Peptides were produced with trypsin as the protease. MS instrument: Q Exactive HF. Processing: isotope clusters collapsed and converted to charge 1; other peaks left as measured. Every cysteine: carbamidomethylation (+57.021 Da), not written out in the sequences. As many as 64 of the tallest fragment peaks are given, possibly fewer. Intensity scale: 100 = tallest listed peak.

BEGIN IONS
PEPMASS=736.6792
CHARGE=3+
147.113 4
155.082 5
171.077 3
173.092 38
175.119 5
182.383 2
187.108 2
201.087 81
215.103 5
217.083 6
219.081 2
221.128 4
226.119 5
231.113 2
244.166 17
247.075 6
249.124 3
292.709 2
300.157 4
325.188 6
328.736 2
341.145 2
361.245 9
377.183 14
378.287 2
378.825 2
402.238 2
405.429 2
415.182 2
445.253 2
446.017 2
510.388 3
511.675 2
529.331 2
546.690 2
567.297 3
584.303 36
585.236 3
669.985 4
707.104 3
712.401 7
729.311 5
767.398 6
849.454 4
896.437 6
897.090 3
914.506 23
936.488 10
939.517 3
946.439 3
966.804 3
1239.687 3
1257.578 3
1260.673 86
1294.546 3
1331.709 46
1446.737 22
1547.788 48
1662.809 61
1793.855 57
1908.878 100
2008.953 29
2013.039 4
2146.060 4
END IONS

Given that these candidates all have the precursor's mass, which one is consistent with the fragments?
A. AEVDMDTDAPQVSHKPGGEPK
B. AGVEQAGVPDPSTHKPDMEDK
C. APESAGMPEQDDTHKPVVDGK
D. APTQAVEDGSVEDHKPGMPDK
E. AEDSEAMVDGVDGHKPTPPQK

(A)
b and y ions matched: 17 for A, 1 for B, 1 for C, 1 for D and 3 for E.

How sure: 99%
Marked peaks: 147.113 (y(1)) | 155.082 (internal-PG) | 173.092 (a(2)) | 187.108 (y(3)++) | 201.087 (b(2)) | 215.103 (internal-VD) | 217.083 (internal-DT) | 219.081 (internal-DM-CO) | 226.119 (internal-PQ) | 244.166 (y(2)) | 247.075 (internal-DM) | 300.157 (b(3)) | 325.188 (internal-PQV) | 341.145 (internal-PGGE) | 415.182 (b(4)) | 584.303 (y(6)) | 669.985 (y(19)+++) | 712.401 (y(7)) | 849.454 (y(8)) | 936.488 (y(9)) | 1260.673 (y(12)) | 1331.709 (y(13)) | 1446.737 (y(14)) | 1547.788 (y(15)) | 1662.809 (y(16)) | 1793.855 (y(17)) | 1908.878 (y(18))